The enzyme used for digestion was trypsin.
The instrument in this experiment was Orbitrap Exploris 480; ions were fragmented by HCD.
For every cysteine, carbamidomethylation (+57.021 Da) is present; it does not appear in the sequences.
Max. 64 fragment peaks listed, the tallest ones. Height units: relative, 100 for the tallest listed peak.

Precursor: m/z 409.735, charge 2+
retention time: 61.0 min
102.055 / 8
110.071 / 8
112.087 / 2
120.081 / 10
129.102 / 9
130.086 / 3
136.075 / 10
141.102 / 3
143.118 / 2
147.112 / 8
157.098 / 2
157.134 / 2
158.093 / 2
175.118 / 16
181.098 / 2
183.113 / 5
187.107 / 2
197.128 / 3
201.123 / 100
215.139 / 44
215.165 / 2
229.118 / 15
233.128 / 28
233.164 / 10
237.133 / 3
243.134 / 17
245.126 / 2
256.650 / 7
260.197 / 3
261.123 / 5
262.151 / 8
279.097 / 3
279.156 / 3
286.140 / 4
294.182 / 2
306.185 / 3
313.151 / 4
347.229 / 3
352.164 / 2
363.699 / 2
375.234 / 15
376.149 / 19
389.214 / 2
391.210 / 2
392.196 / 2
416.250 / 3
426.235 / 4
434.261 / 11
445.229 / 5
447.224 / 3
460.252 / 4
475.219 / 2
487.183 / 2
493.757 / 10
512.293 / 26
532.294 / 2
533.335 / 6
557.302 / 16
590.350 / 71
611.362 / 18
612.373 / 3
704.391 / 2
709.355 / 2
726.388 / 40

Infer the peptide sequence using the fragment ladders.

The 2+ precursor at m/z 409.735 corresponds to a neutral mass of 817.455 Da.

We read the y series from the C-terminus, starting from water plus a proton (19.018):
y1 147.112: +128.094 = K
y2 260.197: +113.085 = L/I
y3 347.229: +87.032 = S
y4 434.261: +87.032 = S
y5 533.335: +99.074 = V
y6 590.350: +57.015 = G
From the last y ion to the whole peptide (MH+): 228.11 = a gap, perhaps D + L/I, or E + V, or M + P

The b ions, taken from the N-terminus, build up from a proton (1.007):
b2 229.118: +228.111 = a gap, perhaps D + L/I, or E + V, or M + P
b3 286.140: +57.022 = G

Together the steps give [228.111]GVSSLK, with each open stretch written as its mass. I and L are not distinguished.

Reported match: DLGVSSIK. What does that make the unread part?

DL accounts for the 228.111 gap (calc. 228.111).
Total: 817.455 Da calculated, 817.455 Da from the precursor.

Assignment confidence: confident
Labelled peaks: 129.102 y1-H2O | 130.086 y1-NH3 | 147.112 y1 | 201.123 a2 | 229.118 b2 | 260.197 y2 | 286.140 b3 | 347.229 y3 | 416.250 y4-H2O | 434.261 y4 | 533.335 y5 | 590.350 y6
Probable second peptide in the scan: IEPYDVHLSR (3+), giving 175.118 y1 | 243.134 b2 | 262.151 y2 | 375.234 y3 | 512.293 y4 | 611.362 y5 | 726.388 y6